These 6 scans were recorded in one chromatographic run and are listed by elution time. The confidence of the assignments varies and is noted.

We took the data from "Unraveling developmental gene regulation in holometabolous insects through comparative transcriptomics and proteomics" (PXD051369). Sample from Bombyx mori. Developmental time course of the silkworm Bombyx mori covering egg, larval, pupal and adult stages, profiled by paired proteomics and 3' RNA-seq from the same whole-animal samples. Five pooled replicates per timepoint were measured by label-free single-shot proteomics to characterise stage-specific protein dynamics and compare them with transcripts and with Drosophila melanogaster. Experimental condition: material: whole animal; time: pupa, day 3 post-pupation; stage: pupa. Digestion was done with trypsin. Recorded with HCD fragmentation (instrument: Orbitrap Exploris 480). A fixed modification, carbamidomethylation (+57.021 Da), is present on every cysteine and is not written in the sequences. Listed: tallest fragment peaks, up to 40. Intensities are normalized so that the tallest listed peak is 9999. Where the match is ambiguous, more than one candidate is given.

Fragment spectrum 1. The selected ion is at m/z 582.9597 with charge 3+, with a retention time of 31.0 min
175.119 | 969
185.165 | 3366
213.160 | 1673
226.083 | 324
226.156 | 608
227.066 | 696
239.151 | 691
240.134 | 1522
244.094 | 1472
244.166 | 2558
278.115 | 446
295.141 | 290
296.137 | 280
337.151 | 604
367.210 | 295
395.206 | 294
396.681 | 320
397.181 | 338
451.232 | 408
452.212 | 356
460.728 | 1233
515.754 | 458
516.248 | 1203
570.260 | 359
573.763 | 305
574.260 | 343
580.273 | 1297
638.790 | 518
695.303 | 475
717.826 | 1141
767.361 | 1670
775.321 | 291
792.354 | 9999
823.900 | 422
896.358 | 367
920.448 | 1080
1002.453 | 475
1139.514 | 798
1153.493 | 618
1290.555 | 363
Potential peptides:
  VLVSAHHEEEYAHPK isolated at M+1	0.99
Monoisotopic mass: 1744.8533 Da
Explained intensity: 35%
Matched peaks: 185.165 [a2], 213.160 [b2], 226.156 [y2-18], 244.166 [y2], 296.137 [int(SAH)], 395.206 [int(VSAH)], 570.260 [y9^2], 638.790 [y10^2], 717.826 [y12^2], 767.361 [y13^2], 823.900 [y14^2], 1002.453 [y8], 1139.514 [y9]

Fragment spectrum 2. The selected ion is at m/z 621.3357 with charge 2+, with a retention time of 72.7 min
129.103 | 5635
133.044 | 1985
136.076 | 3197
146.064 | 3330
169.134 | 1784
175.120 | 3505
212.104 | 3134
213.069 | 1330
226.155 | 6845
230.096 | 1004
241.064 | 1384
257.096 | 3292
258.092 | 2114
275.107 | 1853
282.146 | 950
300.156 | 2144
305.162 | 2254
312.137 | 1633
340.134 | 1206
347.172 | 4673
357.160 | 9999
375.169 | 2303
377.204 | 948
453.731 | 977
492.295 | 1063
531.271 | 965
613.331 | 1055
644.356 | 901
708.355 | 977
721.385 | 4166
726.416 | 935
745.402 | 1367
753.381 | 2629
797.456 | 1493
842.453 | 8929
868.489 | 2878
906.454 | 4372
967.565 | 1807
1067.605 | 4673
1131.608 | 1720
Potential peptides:
  [Delta:H(2)C(2)]-M[Oxidation]TVAALHVTEK	0.75
Matched peaks: 129.103 [y1-18], 146.064 [a1], 257.096 [b2-18], 275.107 [b2], 377.204 [y3], 613.331 [y5], 726.416 [y6], 797.456 [y7], 868.489 [y8], 967.565 [y9]

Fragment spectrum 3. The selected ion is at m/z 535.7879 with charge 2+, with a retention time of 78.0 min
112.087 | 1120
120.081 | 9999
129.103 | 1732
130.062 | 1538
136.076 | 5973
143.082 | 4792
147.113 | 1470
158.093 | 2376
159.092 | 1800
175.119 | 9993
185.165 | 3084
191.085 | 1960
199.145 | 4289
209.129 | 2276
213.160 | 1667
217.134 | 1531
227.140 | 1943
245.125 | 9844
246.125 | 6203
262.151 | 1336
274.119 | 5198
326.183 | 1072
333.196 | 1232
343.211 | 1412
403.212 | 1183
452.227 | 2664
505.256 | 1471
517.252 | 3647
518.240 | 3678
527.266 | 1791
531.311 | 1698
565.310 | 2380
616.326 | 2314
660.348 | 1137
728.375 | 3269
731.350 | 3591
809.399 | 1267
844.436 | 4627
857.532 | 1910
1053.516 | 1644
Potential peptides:
  [Delta:H(2)C(2)]-VTLDCIPAR	0.85
Monoisotopic mass: 1069.5590 Da
Explained intensity: 31%
From protein: Transferrin (692564, O97158)
Matched peaks: 112.087 [R-17 immonium], 158.093 [y1-17], 175.119 [y1], 199.145 [a2], 209.129 [b2-18], 227.140 [b2], 326.183 [y3-17], 343.211 [y3], 616.326 [y5], 728.375 [b6], 731.350 [y6], 844.436 [y7]

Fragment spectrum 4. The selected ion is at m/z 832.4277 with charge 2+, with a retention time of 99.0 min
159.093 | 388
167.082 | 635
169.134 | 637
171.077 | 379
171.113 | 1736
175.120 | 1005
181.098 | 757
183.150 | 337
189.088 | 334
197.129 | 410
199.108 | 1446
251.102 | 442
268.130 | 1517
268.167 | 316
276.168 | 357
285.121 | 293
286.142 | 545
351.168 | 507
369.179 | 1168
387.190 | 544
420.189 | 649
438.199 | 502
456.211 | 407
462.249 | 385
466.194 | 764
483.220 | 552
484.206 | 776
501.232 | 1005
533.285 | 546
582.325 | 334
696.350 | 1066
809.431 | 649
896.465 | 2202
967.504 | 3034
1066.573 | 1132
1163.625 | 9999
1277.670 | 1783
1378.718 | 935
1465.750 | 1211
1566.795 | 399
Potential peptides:
  PTSTNPVASIYAWTR	0.99
Monoisotopic mass: 1662.8366 Da
Explained intensity: 88%
From protein: Isocitrate dehydrogenase [NADP] (100101164, Q1HQ47)
Matched peaks: 159.093 [W immonium], 169.134 [int(PV-28)], 171.077 [int(TS-18)], 171.113 [a2], 175.120 [y1], 181.098 [b2-18], 189.088 [int(TS)], 197.129 [int(PV)], 199.108 [b2], 268.130 [b3-18], 268.167 [int(PVA)], 276.168 [y2], 286.142 [b3], 369.179 [b4-18], 387.190 [b4], 462.249 [y3], 483.220 [b5-18], 484.206 [b5-17], 501.232 [b5], 533.285 [y4], 696.350 [y5], 809.431 [y6], 896.465 [y7], 967.504 [y8], 1066.573 [y9], 1163.625 [y10], 1277.670 [y11], 1378.718 [y12], 1465.750 [y13], 1566.795 [y14]

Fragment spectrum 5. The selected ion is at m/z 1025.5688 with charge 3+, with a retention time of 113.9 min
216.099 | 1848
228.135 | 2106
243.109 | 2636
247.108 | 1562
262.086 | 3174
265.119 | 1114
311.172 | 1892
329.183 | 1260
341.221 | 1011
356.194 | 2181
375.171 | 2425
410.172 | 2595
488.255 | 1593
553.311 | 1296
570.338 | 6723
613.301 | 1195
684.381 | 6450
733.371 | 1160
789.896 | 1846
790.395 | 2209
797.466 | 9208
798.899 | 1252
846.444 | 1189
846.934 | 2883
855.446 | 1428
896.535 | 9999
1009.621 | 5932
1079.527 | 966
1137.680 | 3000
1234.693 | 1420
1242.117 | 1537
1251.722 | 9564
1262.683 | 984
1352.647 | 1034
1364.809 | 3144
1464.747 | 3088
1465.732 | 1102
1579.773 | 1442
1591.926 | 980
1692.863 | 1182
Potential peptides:
  QSLGPFFGHVGQNLNLINQLVINPGQLR isolated at M+1	0.90
Monoisotopic mass: 3072.6621 Da
Explained intensity: 85%
Matched peaks: 216.099 [b2], 228.135 [int(NL)], 243.109 [int(QN)], 311.172 [b3-18], 329.183 [b3], 341.221 [int(LNL)], 356.194 [int(QNL)], 553.311 [y5-17], 570.338 [y5], 613.301 [b6-17], 684.381 [y6], 733.371 [b14-17^2], 789.896 [b15-18^2], 790.395 [b15-17^2], 797.466 [y7], 798.899 [b15^2], 846.444 [b16-18^2], 846.934 [b16-17^2], 855.446 [b16^2], 896.535 [y8], 1009.621 [y9], 1137.680 [y10], 1234.693 [y11-17], 1251.722 [y11], 1352.647 [b13-17], 1364.809 [y12], 1464.747 [b14-18], 1465.732 [b14-17], 1579.773 [b15-17], 1591.926 [y14], 1692.863 [b16-17]

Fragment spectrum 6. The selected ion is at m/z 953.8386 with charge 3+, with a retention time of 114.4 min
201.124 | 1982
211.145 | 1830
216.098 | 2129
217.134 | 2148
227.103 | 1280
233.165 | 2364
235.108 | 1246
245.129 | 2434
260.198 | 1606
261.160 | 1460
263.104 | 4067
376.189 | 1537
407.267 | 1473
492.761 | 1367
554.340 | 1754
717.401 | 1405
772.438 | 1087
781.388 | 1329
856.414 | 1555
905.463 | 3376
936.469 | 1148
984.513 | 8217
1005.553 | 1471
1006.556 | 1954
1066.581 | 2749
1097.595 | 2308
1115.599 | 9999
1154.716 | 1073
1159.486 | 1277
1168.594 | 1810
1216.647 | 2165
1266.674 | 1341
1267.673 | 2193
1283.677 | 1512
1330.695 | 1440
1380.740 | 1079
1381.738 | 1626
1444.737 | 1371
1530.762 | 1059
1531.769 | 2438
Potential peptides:
  IFDTIYKGTEPIVDSIINTYVETVK isolated at M+1	0.90
Monoisotopic mass: 2857.5001 Da
Explained intensity: 19%
Matched peaks: 233.165 [a2], 261.160 [b2], 376.189 [b3], 936.469 [y8-17], 1066.581 [y9], 1168.594 [b10], 1266.674 [y11], 1267.673 [y11 iso1], 1381.738 [y12]